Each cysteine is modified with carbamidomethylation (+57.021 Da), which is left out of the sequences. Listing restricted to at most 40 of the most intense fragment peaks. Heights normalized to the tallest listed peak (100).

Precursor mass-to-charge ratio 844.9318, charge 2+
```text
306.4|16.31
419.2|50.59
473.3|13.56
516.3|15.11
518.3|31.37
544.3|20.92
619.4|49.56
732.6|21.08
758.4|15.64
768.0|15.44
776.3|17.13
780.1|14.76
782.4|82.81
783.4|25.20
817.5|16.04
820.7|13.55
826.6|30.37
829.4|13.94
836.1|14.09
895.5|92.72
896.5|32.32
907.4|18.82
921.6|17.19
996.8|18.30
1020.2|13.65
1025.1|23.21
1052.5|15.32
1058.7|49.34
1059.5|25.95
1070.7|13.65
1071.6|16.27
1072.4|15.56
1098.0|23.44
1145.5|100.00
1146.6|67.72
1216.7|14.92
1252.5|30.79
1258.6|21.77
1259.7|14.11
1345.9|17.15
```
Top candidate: VDESLSYLYTVLMR (99%)
Chemical formula: C76H121N17O24S
Monoisotopic mass: 1687.8491 Da
Mass error: -0.0 ppm
Backbone bonds with an ion: 9 of 13
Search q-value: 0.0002
Protein: Fibronectin type III-like domain-containing protein (KP509_31G017600, A0A8T2QXR9)
Location: 354-367
Stretches of unproven order: V1-E3, L12-R14
Marked peaks:
y3 419.2
a5 516.3
y4 518.3
b5 544.3
y5 619.4
b7-H2O 776.3
y6 782.4
y6+i 783.4
precursor-H2O²⁺ 836.1
y7 895.5
y7+i 896.5
b8 907.4
b9-H2O 1052.5
y8 1058.7
y8+i 1059.5
y9 1145.5
y9+i 1146.6
b11-H2O 1252.5
y10 1258.6
y10+i 1259.7
y11 1345.9

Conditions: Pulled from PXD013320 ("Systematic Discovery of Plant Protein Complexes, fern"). The sample was prepared from Ceratopteris richardii. The sample: run type: fraction series; material: frond extract; extract: native extract, size exclusion chromatography. Proteolysis: trypsin. Instrument used: Orbitrap Fusion. Fragment m/z values are accurate only to about 0.5.